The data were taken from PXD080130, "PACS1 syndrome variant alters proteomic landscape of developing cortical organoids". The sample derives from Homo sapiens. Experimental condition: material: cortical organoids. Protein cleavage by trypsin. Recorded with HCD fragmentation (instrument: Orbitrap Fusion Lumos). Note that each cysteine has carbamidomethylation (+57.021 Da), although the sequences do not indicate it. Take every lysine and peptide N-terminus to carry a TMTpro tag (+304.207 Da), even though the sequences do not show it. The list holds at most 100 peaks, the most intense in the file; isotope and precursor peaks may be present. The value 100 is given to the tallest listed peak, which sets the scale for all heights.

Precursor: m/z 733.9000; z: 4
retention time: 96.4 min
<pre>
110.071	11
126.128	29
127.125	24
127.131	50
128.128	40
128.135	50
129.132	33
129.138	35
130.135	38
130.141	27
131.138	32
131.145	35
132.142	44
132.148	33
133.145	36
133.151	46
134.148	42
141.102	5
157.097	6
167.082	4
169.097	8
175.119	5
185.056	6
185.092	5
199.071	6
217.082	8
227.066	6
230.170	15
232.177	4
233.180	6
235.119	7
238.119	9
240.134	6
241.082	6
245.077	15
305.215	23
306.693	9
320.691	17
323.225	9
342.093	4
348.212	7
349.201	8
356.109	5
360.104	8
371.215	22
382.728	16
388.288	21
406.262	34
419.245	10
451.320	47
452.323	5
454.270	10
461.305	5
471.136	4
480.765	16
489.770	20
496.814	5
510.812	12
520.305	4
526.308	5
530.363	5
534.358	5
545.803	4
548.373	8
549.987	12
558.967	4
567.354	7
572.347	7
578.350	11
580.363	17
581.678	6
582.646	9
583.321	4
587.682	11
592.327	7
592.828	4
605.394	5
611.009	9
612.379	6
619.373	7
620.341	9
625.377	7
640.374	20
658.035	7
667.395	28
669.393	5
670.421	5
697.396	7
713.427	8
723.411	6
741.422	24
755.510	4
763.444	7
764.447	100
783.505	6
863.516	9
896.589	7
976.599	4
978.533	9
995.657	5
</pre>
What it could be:
1. TPHTPGT(+79.97)PKS(+79.97)AILVPSEK - very strong
Calculated mass: 2931.5694 Da; Precursor mass error: +0.5 ppm; Bonds covered: 9 of 17; Protein's organism: Homo sapiens
Interpreted peaks: 110.071 imm H, 126.128 reporter, 127.125 reporter, 127.131 reporter, 128.128 reporter, 128.135 reporter, 129.132 reporter, 129.138 reporter, 130.135 reporter, 130.141 reporter, 131.138 reporter, 131.145 reporter, 132.142 reporter, 132.148 reporter, 133.145 reporter, 133.151 reporter, 134.148 reporter, 157.097 PS-CO internal, 167.082 PS-H2O internal, 185.092 PS internal, 199.071 SE-H2O internal, 217.082 SE internal, 235.119 PH internal, 305.215 cleaved tag, 320.691 b3(2+), 371.215 b4(2+), 382.728 y4(2+), 406.262 b1, 451.320 y1, 452.323 y1 iso1, 489.770 b7-H3PO4(2+), 530.363 PK internal, 572.347 y8-NH3(2+), 580.363 y2, 612.379 a3, 640.374 b3, 667.395 y3, 713.427 a4, 723.411 b4-H2O, 741.422 b4, 764.447 y4, 863.516 y5, 976.599 y6, 978.533 b7-H3PO4